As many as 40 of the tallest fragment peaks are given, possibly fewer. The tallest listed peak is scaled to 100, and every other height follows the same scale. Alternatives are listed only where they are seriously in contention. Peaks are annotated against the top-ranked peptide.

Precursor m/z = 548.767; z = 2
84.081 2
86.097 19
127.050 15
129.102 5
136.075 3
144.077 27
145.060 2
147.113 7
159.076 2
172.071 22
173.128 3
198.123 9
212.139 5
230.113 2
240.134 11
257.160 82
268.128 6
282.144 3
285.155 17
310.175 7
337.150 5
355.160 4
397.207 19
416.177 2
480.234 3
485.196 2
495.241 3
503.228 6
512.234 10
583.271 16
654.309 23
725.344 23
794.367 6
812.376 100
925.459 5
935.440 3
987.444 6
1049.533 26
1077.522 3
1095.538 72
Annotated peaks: 147.113 (y1 +K), 310.175 (y2 +Y), 397.207 (y3 +S), 512.234 (y4 +D), 583.271 (y5 +A), 654.309 (y6 +A), 725.344 (y7 +A), 812.376 (y8 +S), 925.459 (y9 +L), 172.071 (b1 +[+57.0215]-N), 285.155 (b2 +L), 129.102 (y1-H2O), 794.367 (y8-H2O), 268.128 (b2-NH3), 355.160 (b3-NH3), 144.077 (a1), 257.160 (a2), 159.076 (internal SA), 230.113 (internal SAA), 84.081 (imm K-NH3), 86.097 (imm L/I), 136.075 (imm Y)
Call: [+57.0215]-NLSAAADSYK
P(correct): 0.80
Alternative assignments: other, probability 0.20
Precursor neutral mass: 1095.519 Da

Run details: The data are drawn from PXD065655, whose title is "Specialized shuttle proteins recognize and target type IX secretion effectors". organism=Flavobacterium johnsoniae. Sample conditions: strain: CJ1827 (streptomycin-resistant derivative of ATCC 17061); material: cell lysate; medium: Casitone Yeast Extract (CYE); extract: anti-GFP co-immunoprecipitation after DSSO cross-linking. The proteins were cleaved with trypsin. Acquisition instrument: Q Exactive Plus. Fragment m/z values are singly charged equivalents where a charge could be assigned, and as recorded otherwise.